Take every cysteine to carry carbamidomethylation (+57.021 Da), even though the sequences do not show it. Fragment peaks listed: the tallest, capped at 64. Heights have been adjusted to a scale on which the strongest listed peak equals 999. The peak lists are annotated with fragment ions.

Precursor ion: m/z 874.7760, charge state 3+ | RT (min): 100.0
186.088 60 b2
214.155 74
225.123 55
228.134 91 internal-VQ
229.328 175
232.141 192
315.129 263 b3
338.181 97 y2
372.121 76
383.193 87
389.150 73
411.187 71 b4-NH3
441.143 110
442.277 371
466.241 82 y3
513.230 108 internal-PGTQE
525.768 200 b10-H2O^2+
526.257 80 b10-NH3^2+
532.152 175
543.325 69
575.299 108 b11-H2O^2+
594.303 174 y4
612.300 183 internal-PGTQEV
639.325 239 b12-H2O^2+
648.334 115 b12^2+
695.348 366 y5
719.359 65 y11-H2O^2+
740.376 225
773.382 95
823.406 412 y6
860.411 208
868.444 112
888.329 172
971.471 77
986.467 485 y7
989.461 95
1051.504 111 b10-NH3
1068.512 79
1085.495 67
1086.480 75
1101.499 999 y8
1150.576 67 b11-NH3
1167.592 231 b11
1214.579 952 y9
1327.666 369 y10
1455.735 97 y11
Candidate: QGEIKPGTQEVQILDYQTQQYR [0.99]
Modifications: none; Elemental formula: C114H180N32O39; Calculated mass: 2621.3085 Da; Explained intensity: 69%; Backbone bonds with an ion: 12 of 21; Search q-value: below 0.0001; Neutral mass: 2621.306 Da

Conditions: The sample was obtained from Caenorhabditis elegans. Experimental condition: material: whole animals, neuronal proteins labelled by TurboID; genotype: pan-neuronal pkc-1(A160E) gain of function; pan-neuronal TurboID; time: young adult; extract: streptavidin-enriched proteins, total peptides. Protein cleavage by trypsin. Fragment spectra were generated by HCD and measured on Q Exactive HF.